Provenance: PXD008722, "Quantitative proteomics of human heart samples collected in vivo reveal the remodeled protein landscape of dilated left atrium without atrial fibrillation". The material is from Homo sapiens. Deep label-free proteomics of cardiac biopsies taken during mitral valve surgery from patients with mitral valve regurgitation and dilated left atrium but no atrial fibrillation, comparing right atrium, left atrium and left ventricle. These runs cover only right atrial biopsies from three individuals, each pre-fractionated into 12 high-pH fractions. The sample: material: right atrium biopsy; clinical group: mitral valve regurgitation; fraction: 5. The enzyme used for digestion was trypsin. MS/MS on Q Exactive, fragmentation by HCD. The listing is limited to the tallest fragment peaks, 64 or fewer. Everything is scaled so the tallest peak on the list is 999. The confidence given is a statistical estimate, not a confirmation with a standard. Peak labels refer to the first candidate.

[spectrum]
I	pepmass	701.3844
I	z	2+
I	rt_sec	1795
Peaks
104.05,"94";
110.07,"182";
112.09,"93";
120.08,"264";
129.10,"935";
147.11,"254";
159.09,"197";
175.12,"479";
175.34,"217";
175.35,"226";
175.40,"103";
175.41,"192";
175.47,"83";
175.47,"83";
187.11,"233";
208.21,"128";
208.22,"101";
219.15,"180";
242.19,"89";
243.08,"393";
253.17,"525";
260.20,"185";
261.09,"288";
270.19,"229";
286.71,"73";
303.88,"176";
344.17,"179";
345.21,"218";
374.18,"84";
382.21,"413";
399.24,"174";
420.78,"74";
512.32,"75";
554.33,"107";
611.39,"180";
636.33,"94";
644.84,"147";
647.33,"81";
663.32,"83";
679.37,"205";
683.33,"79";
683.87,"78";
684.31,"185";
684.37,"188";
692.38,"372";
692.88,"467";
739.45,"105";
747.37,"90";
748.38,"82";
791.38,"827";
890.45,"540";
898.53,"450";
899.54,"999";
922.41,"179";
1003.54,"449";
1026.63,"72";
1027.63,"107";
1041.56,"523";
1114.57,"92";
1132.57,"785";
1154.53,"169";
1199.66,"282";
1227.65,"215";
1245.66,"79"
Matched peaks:
* 175.12 = y(1)
* 663.32 = y(5)
* 791.38 = y(7)
* 890.45 = y(8)
* 1003.54 = y(9)
* 1132.57 = y(10)
* 644.84 = y(11)(2+)
* 270.19 = b(2)
* 399.24 = b(3)
* 512.32 = b(4)
* 611.39 = b(5)
* 739.45 = b(7)
* 1041.56 = b(10)
* 1227.65 = b(11)
* 344.17 = y(2)-17
* 1114.57 = y(10)-18
* 636.33 = y(11)-17(2+)
* 253.17 = b(2)-17
* 382.21 = b(3)-17
* 1199.66 = a(11)
* 692.38 = p-18(2+)
* 692.88 = p-17(2+)
* 112.09 = Imm-R-17
* 159.09 = Imm-W
Call: LREIVGASTNWR
Reliability: very strong, 99%
Calculated monoisotopic mass: 1400.7524 Da
Precursor mass error: +1.3 ppm
Explained intensity: 48%
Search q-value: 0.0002
Protein: Acyl-coenzyme A thioesterase 9, mitochondrial (ACOT9, Q9Y305)
Residues: 44-55
Residues whose order the peaks leave open: G6-A7, S8-N10